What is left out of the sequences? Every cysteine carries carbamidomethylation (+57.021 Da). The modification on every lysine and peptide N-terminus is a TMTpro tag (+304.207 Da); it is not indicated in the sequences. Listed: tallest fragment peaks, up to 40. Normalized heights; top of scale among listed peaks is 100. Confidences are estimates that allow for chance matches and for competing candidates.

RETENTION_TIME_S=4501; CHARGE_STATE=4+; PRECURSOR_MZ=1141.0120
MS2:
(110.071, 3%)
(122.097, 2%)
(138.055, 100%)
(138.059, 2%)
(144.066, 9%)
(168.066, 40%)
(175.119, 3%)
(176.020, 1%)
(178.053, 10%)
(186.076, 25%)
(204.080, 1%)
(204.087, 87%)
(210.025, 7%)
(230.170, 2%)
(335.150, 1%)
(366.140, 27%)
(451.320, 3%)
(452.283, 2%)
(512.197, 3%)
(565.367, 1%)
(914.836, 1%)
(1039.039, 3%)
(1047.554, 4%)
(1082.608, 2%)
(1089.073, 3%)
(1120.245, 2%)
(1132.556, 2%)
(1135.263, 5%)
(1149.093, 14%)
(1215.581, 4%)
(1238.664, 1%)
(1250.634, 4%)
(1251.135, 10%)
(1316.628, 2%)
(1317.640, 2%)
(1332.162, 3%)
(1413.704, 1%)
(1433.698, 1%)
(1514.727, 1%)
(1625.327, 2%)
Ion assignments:
oxonium HexNAc fragment	138.06
oxonium HexNAc fragment	144.07
oxonium HexNAc-2H2O	168.07
y1	175.12
oxonium HexNAc-H2O	186.08
oxonium HexNAc	204.09
y2	335.15
oxonium HexHexNAc	366.14
b1	452.28
oxonium HexHexNAcFuc	512.20
b2	565.37
Y0²⁺	1047.55
Y1²⁺	1149.09
y10	1215.58
Y2²⁺	1250.63
Y2²⁺+i	1251.14
y11	1316.63
y11+i	1317.64
Peptide: FLNVTPNVEVNVECR with an N-glycan of about 2467 Da, composition not settled
Reliability: 90%
Precursor neutral mass: 4560.019 Da

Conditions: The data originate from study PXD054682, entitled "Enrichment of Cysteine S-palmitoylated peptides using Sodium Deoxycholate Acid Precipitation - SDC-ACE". The study covers Acyrthosiphon pisum and Mus musculus. Protease used: trypsin. Fragmentation was done with HCD.